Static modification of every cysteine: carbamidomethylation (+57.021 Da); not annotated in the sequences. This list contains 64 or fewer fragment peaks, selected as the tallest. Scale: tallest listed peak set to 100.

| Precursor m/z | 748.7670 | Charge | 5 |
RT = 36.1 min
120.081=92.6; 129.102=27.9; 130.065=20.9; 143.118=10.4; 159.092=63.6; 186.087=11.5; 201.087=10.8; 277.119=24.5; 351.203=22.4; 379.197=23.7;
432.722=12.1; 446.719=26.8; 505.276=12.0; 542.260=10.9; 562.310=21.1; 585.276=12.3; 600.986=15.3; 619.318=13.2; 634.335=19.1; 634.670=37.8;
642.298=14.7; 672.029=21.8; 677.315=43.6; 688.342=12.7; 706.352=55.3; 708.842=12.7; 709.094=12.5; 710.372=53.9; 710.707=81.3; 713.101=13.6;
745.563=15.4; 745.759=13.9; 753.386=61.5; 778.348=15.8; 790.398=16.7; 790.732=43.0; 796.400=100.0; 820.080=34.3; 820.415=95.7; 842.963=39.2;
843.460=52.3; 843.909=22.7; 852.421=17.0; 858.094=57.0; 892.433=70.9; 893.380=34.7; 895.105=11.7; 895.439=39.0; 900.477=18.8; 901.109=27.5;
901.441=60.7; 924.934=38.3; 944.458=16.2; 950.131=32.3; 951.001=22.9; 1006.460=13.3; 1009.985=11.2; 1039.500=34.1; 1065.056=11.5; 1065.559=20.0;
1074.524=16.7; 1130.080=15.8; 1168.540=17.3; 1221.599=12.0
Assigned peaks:
mz,ion
842.963,y14++
562.310,y14+++
900.477,y15++
951.001,y16++
634.335,y16+++
672.029,y17+++
1065.056,y18++
710.372,y18+++
753.386,y19+++
796.400,y20+++
820.080,y21+++
858.094,y22+++
901.109,y23+++
950.131,y24+++
505.276,b5
619.318,b6
706.352,b7
892.433,b8
446.719,b8++
1039.500,b9
1168.540,b10
677.315,b12++
688.342,b7-H2O
186.087,int. NA
201.087,int. AE
277.119,int. FE
120.081,imm(F)
159.092,imm(W)
634.670,y16+++ 13C
710.707,y18+++ 13C
820.415,y21+++ 13C
843.460,y14++ 13C
901.441,y23+++ 13C
1065.559,y18++ 13C
Leading candidate: KASAFNSWFENAEEDLTDPVRCNSLEEIKALR
Confidence: probable
Competing matches: n/a
Elemental formula: C162H251N45O55S | Precursor error: +1.0 ppm | Intensity explained: 71% | Cleavages seen: 14 of 31 | Source protein: Spectrin alpha chain, non-erythrocytic 1 (SPTAN1, Q13813) | Order taken from the database: K1-F5, P19-R32

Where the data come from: Sample source (organism): Homo sapiens. Sample details: clinical group: histologically normal; time: fetal; material: ovary; extract: basic reversed-phase peptide fractionation; method: basic reversed-phase fractionation, LTQ Orbitrap Velos; fraction: 21. enzyme=trypsin. How were the ions fragmented? By HCD.